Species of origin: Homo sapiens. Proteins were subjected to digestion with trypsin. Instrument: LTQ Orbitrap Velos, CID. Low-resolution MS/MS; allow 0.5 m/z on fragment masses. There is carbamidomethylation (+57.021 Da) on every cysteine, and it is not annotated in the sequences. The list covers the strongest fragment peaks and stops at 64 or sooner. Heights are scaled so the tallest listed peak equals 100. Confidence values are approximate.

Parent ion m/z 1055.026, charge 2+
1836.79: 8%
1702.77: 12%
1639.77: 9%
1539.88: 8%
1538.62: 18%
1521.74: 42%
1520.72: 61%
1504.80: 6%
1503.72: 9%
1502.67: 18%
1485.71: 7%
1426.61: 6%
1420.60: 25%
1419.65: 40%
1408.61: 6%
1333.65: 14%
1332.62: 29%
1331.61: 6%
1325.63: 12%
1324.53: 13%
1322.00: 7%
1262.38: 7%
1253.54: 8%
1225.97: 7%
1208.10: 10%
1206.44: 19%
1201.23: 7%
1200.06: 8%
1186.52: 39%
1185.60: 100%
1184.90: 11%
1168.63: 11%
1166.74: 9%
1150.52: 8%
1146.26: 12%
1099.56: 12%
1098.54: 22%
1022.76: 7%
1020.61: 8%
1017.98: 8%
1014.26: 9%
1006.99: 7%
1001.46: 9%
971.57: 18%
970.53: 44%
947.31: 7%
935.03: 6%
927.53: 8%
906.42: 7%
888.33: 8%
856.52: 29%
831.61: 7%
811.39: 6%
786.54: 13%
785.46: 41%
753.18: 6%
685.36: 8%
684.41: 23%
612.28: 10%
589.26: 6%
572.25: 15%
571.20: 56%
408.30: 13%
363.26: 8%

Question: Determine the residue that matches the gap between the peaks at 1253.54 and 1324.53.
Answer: That is a gap of 70.99, so it matches alanine (A) (residue mass 71.04).

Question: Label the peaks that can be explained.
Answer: y10+ 1185.60; y13+ 1520.72; y4+ or b5-H2O+ 571.20; y8+ 970.53; y13+ iso1 1521.74; y6+ 785.46; y12+ 1419.65; y10+ iso1 1186.52; y11+ 1332.62; y7+ 856.52; y12+ iso1 1420.60; y5+ 684.41; y9+ 1098.54; b14+ 1538.62; y8+ iso1 971.57; y13-H2O+ 1502.67; y11+ iso1 1333.65; b12+ 1324.53; y6+ iso1 786.54; y3+ 408.30; b12+ iso1 1325.63; y9+ iso1 1099.56; y15-H2O+ 1702.77; y10-NH3+ 1168.63; y5+ iso1 685.36; b11+ 1253.54; b8-H2O+ 906.42; b13-NH3+ 1408.61; b5+ 589.26

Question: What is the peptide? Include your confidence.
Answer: LCDSLTSFSQNATLYLNR(+6.02) - 99%

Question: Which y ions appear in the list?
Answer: y3, y5, y6, y7, y8, y9, y10, y11, y12 and y13.

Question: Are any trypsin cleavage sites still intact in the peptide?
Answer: Missed sites: 0.

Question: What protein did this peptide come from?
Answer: Gem-associated protein 4 (GEMIN4, P57678), residues 348 to 365.

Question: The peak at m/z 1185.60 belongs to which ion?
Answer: That peak, m/z 1185.60, is y10+: the last 10 residues (SQNATLYLNR), charge 1+.